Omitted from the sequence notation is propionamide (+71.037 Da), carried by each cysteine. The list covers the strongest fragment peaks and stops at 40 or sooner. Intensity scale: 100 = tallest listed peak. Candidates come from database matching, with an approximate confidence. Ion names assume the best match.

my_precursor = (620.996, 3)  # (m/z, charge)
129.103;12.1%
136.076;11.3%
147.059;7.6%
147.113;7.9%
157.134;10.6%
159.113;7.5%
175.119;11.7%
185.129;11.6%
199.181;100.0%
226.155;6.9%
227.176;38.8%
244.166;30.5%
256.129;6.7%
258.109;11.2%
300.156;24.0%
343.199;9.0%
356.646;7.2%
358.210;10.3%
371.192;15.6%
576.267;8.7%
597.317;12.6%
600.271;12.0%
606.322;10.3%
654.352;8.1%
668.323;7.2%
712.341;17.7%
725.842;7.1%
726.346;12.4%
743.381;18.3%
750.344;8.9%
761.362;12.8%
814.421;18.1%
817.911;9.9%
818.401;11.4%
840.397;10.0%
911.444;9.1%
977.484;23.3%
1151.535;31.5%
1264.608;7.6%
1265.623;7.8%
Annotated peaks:
* 199.181 = a(2)
* 227.176 = b(2)
* 1151.535 = y(9)
* 244.166 = y(2)
* 300.156 = internal-LAD
* 977.484 = y(8)
* 743.381 = y(6)
* 814.421 = y(7)
* 371.192 = internal-LADA
* 761.362 = y(13)^2+
* 726.346 = y(6)-17
* 129.103 = y(1)-18
* 185.129 = internal-LA
* 136.076 = immonium Y
* 258.109 = internal-ADA
* 157.134 = internal-LA-28
* 606.322 = y(5)
* 358.210 = y(3)
* 817.911 = y(14)^2+
* 576.267 = y(9)^2+
* 147.113 = y(1)
* 1265.623 = y(10) M+1
* 1264.608 = y(10)
* 668.323 = y(11)^2+
* 725.842 = y(12)^2+
* 226.155 = y(2)-18
Putative peptide: LILADALCYAHTFNPK (confidence 99%)
PTMs: only the fixed ones | Chemical formula: C86H133N21O23S | Theoretical neutral mass: 1859.9604 Da | Cleavages seen: 13 of 15 | Protein: Cytosol aminopeptidase (LAP3, P28838) | Neutral mass: 1859.966 Da | Order not shown by the fragments: T12-F13

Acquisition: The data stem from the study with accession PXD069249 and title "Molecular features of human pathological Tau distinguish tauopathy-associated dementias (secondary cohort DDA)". The sample is from Homo sapiens. Conditions of this sample: material: brain tissue, Brodmann area 39; extract: sarkosyl-insoluble fraction; clinical group: progressive supranuclear palsy. The digesting enzyme was trypsin. Acquired on Q Exactive HF with HCD.